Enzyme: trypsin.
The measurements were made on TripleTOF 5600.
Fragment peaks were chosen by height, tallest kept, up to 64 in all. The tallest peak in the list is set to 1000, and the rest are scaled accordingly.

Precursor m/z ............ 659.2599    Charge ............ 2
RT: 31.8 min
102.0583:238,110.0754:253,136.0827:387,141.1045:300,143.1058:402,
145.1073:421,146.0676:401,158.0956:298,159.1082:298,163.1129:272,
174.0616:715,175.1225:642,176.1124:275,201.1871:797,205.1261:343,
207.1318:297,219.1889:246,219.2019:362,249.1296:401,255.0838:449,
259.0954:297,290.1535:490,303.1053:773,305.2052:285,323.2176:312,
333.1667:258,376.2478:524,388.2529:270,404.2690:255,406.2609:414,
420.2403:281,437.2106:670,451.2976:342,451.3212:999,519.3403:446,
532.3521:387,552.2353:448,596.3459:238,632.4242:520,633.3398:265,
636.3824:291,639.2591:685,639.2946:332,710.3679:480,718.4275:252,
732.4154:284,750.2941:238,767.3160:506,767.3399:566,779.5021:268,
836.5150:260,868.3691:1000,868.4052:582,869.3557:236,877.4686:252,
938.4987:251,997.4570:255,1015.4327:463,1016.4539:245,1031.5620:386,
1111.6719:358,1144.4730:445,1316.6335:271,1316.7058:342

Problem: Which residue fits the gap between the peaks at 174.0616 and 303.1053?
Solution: Spacing 129.0437 -> glutamate (E), residue mass 129.0426.

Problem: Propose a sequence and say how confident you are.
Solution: [+42.0106]-MEFTQSDFDR (confident, 99%)

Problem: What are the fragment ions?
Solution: 174.0616 b1; 303.1053 b2; 437.2106 y3; 552.2353 y4; 639.2591 y5; 750.2941 y6-NH3; 767.3399 y6; 868.3691 y7; 997.4570 y8-H2O; 1015.4327 y8; 1144.4730 y9